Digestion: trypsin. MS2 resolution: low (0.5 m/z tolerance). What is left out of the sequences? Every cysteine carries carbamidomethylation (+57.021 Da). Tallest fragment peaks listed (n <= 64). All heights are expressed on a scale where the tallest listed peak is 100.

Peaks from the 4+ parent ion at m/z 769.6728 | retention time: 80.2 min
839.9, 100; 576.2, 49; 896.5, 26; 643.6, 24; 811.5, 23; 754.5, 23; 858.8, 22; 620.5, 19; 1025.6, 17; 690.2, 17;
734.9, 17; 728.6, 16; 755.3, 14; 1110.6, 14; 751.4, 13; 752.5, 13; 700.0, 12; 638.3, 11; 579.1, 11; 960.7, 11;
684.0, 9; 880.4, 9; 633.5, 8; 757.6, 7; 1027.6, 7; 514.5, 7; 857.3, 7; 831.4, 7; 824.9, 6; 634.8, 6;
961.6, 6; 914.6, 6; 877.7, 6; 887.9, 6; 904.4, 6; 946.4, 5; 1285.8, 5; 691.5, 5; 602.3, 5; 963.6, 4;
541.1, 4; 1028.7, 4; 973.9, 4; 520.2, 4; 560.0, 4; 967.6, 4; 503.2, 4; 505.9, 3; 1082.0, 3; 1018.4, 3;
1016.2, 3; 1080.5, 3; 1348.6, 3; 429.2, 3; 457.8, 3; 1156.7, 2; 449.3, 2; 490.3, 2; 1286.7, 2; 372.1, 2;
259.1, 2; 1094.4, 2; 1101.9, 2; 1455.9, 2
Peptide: RPFTQNLGLEELGIELDPKGRIPVNNR - very high, 99%
Molecular formula: C135H223N41O41
Calculated mass: 3074.6625 Da
Share of listed intensity explained: 57%
Bonds covered: 11 of 26
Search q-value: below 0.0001
Observed mass: 3074.662 Da
Ions assigned:
y10^2	576.2
y11^2	633.5
y12^2	690.2
y13^2	754.5
y15^2	839.9
y17^2	960.7
y18^3	684.0
y20^2	1110.6
b7	857.3
b7^2	429.2
b8	914.6
b8^2	457.8
b9	1027.6
b9^2	514.5
b10	1156.7
b10^2	579.1
b11	1285.8
b11^2	643.6
b12^2	700.0
b13	1455.9
b13^2	728.6
b17^2	963.6
y18-H2O^2	1016.2
y23^3 or b23^3	858.8
b9+i	1028.7
b11+i	1286.7